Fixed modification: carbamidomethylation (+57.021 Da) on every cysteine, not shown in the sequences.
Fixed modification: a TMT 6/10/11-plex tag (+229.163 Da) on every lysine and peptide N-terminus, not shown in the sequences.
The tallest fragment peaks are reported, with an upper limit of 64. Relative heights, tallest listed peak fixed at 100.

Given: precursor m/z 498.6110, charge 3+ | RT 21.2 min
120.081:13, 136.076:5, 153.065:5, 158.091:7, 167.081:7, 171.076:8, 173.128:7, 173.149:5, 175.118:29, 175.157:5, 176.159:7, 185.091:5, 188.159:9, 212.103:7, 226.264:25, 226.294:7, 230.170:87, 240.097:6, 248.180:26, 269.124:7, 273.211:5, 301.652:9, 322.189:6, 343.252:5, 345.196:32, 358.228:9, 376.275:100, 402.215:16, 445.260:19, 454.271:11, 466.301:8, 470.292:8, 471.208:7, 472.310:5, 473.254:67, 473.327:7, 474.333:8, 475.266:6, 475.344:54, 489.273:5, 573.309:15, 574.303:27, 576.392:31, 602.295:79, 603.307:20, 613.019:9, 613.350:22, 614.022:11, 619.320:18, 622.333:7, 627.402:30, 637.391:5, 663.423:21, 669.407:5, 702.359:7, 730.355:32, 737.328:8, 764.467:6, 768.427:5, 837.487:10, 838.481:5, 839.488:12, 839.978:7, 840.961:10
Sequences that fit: {"N[Deamidated]GAEQTSTVK": "99%"}
Modifications: deamidation on N1 | Chemical formula: C57[13C]8H110N14[15N]2O23 | Calculated monoisotopic mass: 1492.8139 Da | Precursor error: -1.8 ppm | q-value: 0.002 | Taxon: Homo sapiens | Precursor neutral mass: 1492.811 Da | Order taken from the database: none
Fragment ions: tag ion at 230.170, b(1) at 345.196, y(1) at 376.275, b(2) at 402.215, a(3) at 445.260, b(3) at 473.254, y(2) at 475.344, a(4) at 574.303, y(3) at 576.392, b(4) at 602.295, y(4) at 663.423, a(5) at 702.359, b(5) at 730.355, y(5) at 764.467

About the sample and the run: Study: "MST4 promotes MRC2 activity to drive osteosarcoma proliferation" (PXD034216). The sample was prepared from Homo sapiens. Proteolysis: trypsin. Acquisition details: instrument Orbitrap Fusion, fragmentation HCD.